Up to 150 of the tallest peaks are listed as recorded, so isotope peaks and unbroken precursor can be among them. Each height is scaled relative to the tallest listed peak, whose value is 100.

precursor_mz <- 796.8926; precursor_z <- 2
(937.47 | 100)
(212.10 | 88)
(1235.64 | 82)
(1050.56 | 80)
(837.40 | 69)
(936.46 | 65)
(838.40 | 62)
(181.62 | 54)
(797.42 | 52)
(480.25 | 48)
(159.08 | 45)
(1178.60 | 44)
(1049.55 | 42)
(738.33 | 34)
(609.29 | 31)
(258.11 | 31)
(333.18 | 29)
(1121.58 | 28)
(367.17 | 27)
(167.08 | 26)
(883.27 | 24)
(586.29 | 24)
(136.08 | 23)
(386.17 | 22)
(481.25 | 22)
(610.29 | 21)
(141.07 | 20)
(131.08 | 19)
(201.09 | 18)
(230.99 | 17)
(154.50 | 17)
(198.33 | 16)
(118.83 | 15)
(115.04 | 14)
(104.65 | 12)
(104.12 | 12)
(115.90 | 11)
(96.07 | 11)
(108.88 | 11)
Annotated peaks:
a2	131.08
b2-H2O	141.07
b2	159.08
b3-H2O	212.10
internal-AEG	258.11
y3	333.18
y4	480.25
y4 M+1	481.25
y5	609.29
y5 M+1	610.29
y6	738.33
y7	837.40
y8	936.46
y9	1049.55
First choice: ASAEGGAIVVEEFGEK (99%)
Mods: none | Formula: C69H109N17O26 | Matched intensity: 41% | Cleavages seen: 8 of 15 | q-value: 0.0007 | Neutral mass: 1591.771 Da | Peptide ends: one end was not made by the enzyme

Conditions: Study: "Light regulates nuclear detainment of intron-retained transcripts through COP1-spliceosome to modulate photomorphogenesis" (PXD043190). The sample was obtained from Arabidopsis thaliana. Sample conditions: genotype: DCS2 overexpression (YFP tag); treatment: immunoprecipitation bait DCS2 (YFP tag). Digestion was done with trypsin. Acquisition details: instrument Orbitrap Fusion, fragmentation HCD.